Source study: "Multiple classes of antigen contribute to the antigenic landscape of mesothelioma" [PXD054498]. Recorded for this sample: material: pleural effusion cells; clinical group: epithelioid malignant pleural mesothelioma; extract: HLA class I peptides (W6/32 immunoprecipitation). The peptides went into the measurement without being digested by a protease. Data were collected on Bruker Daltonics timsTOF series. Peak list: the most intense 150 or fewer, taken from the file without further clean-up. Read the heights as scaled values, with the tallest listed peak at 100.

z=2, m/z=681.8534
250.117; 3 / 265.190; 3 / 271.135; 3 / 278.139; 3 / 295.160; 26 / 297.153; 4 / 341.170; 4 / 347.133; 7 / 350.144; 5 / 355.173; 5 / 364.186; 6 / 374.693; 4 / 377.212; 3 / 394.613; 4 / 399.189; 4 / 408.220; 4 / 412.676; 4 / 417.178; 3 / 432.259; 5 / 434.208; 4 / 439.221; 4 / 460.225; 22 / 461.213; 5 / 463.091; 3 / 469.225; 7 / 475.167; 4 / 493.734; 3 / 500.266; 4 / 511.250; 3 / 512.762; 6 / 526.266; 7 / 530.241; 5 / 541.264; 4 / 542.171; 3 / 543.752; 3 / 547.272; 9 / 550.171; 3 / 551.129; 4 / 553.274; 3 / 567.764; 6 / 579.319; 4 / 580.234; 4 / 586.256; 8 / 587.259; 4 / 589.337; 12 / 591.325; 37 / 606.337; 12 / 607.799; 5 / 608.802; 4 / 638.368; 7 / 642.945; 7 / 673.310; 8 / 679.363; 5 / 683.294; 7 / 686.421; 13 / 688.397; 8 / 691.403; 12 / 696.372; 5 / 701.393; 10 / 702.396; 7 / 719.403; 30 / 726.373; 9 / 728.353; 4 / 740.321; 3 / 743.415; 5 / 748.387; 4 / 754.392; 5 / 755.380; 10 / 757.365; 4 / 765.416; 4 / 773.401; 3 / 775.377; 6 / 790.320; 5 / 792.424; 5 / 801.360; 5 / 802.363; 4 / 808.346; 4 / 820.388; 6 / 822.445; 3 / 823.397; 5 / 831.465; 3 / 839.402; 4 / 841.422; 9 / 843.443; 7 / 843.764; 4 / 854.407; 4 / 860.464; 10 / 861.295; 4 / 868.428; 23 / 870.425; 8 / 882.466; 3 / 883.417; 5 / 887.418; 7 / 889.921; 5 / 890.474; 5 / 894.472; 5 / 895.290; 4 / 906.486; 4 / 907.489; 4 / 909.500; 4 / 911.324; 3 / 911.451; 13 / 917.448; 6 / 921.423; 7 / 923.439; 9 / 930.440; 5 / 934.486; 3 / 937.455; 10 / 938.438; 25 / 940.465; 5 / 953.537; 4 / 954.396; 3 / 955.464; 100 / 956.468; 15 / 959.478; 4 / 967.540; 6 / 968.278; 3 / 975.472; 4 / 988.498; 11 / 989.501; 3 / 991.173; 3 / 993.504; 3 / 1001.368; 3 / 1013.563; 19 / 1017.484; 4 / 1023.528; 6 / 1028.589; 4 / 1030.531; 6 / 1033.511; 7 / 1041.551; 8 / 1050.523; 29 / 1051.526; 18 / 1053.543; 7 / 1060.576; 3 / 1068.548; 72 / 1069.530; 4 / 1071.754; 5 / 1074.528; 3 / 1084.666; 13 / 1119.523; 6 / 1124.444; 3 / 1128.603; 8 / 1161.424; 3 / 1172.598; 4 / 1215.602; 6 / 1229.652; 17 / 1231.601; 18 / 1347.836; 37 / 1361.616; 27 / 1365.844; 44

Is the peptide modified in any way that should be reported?
No, none to report.

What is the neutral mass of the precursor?
The m/z less the proton mass (1.00728), all multiplied by 2, is 1361.692 Da.

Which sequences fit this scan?
YWKIYNSIYI
Estimated confidence: 99%

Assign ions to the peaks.
ion	m/z
y2+	295.160
y8+	1013.563
b2+	350.144
b4+	591.325
b5+	754.392
b6+	868.428
b7+	955.464
b8+	1068.548
b9+	1231.601
b3-H2O+	460.225
b3-NH3+	461.213
b7-H2O+	937.455
b7-NH3+	938.438
b7-H2O++	469.225
b8-H2O+	1050.523
b8-NH3++	526.266
b9-NH3++	607.799
SIY internal	364.186
b7+ isotope	956.468
b8-H2O+ isotope	1051.526

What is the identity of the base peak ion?
The peak at m/z 955.464 is b7+: the first 7 residues (YWKIYNS), charge 1+.

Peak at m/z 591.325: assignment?
The signal at m/z 591.325 corresponds to b4+, namely the first 4 residues (YWKI), charge 1+.